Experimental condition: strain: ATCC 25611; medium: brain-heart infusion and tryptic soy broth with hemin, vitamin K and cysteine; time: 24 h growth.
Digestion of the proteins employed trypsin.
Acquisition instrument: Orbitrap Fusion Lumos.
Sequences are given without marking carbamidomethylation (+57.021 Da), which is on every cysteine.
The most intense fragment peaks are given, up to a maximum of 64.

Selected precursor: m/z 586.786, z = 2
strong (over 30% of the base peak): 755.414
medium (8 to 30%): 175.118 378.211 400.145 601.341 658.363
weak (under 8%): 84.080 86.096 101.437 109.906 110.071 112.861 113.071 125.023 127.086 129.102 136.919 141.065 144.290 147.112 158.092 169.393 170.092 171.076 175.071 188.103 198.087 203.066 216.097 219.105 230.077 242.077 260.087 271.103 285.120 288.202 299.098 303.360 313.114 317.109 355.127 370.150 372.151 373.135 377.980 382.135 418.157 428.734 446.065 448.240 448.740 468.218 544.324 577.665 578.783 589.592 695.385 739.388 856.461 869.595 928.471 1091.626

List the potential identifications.
1) SDGGTPGGGAQIR (prob. 99%)

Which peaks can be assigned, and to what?
86.10  imm. L/I
158.09  y1-NH3
175.07  a2
175.12  y1
198.09  int GGT-H2O
203.07  b2
216.10  int GGT
230.08  int DGG
242.08  b3-H2O
260.09  b3
288.20  y2
299.10  b4-H2O
317.11  b4
378.21  y8++
400.15  b5-H2O
418.16  b5
428.73  y9++
448.24  y10-H2O++
448.74  y10-H2O++ M+1
468.22  int PGGGAQ
544.32  y5
601.34  y6
658.36  y7
755.41  y8
856.46  y9

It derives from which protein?
SusC/RagA family protein (CTM58_09530, A0A2M8TWG0), residues 156 to 168 (shared; other genes: 12).